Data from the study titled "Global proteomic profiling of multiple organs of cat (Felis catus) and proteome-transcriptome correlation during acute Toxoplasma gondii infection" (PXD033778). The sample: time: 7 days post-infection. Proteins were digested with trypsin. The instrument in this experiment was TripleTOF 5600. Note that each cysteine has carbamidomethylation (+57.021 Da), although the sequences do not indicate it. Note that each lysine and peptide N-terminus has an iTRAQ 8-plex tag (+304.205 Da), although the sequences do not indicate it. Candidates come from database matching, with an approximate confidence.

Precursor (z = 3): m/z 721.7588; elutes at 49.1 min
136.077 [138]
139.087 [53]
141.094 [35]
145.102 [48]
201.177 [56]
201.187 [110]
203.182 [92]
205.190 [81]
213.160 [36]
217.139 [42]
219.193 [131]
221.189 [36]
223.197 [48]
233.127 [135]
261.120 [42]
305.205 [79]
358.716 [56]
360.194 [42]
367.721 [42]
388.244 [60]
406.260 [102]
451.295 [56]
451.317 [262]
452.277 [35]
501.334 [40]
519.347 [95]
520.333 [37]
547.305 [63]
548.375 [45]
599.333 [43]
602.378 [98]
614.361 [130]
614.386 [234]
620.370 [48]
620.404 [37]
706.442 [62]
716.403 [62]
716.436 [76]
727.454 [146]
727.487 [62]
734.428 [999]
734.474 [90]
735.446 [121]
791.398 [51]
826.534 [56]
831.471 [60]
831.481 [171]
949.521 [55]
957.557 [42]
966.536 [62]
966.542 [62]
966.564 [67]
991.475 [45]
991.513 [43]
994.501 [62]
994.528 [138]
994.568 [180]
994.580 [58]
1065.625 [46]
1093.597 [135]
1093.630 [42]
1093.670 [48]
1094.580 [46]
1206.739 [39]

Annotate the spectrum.
b4: 734.43
y1: 451.32
y2: 614.39
b6: 994.57
b5: 831.48
y3: 727.45
Imm-Y: 136.08
b1: 406.26
b3-H2O: 602.38
b2: 519.35
b4-H2O: 716.44
a4: 706.44
y4: 826.53
a7: 1065.63
int(PYV): 360.19
y5: 957.56
b7: 1093.63
b2-H2O: 501.33
b3: 620.40
int(VL): 213.16

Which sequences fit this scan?
TITNPYVLMVLYK (confident, 99%)

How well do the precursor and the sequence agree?
A theoretical m/z of 721.7618 puts the error at -4.1 ppm.

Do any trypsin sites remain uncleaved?
Count: 0.

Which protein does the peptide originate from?
Lymphocyte cytosolic protein 2 (LCP2, A0ABI7YH35), residues 601 to 613.

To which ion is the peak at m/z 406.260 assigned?
m/z 406.260 is b1: the first residue (T), charge 1+.